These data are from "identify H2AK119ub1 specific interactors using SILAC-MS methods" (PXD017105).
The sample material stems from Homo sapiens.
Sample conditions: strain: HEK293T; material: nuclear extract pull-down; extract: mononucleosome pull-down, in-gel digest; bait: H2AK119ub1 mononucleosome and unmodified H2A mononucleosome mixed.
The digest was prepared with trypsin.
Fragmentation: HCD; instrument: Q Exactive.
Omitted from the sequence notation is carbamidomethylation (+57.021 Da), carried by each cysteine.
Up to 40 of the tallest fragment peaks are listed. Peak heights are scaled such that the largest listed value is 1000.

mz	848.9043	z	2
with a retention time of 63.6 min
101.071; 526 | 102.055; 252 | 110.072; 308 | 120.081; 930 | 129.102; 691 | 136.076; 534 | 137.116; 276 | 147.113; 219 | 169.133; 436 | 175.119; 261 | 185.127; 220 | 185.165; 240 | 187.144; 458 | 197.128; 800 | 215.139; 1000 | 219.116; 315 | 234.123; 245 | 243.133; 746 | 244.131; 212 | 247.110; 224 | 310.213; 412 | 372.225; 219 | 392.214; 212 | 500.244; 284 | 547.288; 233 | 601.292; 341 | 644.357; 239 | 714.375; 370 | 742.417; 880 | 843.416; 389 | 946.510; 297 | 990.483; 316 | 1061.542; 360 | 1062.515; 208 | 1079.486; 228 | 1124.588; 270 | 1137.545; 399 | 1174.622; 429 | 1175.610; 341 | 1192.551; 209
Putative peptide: LETSEFFELTSEEK[Label:13C(6)15N(2)] (almost certain)
Chemical formula: C69[13C]6H113N13[15N]2O29
Calculated mass: 1695.7971 Da
Precursor error: -1.8 ppm
Protein: Tyrosine-protein kinase BAZ1B (BAZ1B, Q9UIG0)
Protein positions: 732-745
Taxon: Homo sapiens
Order taken from the database: L1-E2, T3-E5, S11-K14
Assignments: 102.06: Imm-E, 120.08: Imm-F, 137.12: y1-H2O, 215.14: a2, 243.13: b2, 500.24: y4, 601.29: y5, 714.38: y6, 843.42: y7, 990.48: y8, 1137.55: y9